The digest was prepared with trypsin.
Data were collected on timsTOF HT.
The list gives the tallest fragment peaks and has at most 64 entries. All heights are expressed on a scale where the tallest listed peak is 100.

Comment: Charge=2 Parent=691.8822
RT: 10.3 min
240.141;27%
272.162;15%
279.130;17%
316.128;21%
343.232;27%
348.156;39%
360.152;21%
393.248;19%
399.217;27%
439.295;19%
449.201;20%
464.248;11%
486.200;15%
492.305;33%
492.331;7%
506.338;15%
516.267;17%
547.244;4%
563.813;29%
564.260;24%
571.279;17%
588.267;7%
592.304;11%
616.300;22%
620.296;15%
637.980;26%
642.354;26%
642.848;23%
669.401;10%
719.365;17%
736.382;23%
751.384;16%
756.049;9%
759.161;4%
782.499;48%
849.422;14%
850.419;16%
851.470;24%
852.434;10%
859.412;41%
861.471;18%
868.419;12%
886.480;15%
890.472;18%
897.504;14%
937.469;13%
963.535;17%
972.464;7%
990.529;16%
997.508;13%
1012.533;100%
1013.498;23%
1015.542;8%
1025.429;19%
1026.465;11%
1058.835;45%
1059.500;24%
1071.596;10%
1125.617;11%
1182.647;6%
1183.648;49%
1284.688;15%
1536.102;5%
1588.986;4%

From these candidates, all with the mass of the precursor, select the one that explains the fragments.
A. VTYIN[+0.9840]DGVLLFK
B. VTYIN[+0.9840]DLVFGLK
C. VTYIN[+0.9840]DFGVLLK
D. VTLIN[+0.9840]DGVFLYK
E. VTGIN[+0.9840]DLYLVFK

Answer: E

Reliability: secure, 99%
Annotated peaks:
272.162  int. TGI
393.248  y3
506.338  y4
642.354  y11++
669.401  y5
782.499  y6
859.412  b8-H2O
897.504  y7
990.529  b9
1012.533  y8
1071.596  b10-H2O
1125.617  y9
1182.647  y10